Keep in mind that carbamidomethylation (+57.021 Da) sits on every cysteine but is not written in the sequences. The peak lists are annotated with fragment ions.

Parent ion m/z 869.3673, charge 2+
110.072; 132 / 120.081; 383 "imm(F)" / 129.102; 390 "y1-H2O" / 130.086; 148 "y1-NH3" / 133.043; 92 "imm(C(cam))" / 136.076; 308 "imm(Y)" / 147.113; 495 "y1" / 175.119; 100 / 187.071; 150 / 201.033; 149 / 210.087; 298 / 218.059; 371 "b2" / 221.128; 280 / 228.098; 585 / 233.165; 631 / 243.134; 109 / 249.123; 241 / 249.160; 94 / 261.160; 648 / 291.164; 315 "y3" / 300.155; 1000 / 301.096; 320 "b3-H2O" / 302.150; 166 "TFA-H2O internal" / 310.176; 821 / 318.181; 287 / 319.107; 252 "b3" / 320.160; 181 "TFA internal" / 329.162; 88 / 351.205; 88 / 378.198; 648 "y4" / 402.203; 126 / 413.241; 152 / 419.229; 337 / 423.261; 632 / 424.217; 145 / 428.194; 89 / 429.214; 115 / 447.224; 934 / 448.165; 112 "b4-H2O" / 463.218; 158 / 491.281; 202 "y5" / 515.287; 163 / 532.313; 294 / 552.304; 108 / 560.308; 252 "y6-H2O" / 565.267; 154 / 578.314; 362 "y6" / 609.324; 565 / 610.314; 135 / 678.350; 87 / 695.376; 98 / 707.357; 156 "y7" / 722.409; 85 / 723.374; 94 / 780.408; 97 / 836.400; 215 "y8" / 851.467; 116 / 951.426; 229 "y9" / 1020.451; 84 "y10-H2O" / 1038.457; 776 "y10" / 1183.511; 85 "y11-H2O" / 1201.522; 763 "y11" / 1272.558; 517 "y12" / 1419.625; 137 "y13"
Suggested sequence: GCTFAYSDEESLSGSK [confident, 99%]
Modified residues: only the fixed ones; Mass error: +0.1 ppm; Explained intensity: 43%; Backbone bonds with an ion: 13 of 15; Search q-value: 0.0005; Neutral mass: 1736.720 Da; Order taken from the database: G1-C2, G14-S15

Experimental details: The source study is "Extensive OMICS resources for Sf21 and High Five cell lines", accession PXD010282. Organisms in this study: Spodoptera frugiperda and Trichoplusia ni. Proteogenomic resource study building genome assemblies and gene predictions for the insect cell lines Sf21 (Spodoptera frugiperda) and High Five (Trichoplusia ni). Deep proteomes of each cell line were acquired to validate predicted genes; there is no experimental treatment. Sample details: strain: Sf21; material: cells; extract: tryptic peptides, high pH reversed-phase prefractionated; method: MaxQuant Andromeda peak list, HCD FTMS. The protein sample was treated with trypsin for digestion. These are deconvoluted peaks, so an ion of higher charge, the precursor included, can appear at its 1+ m/z.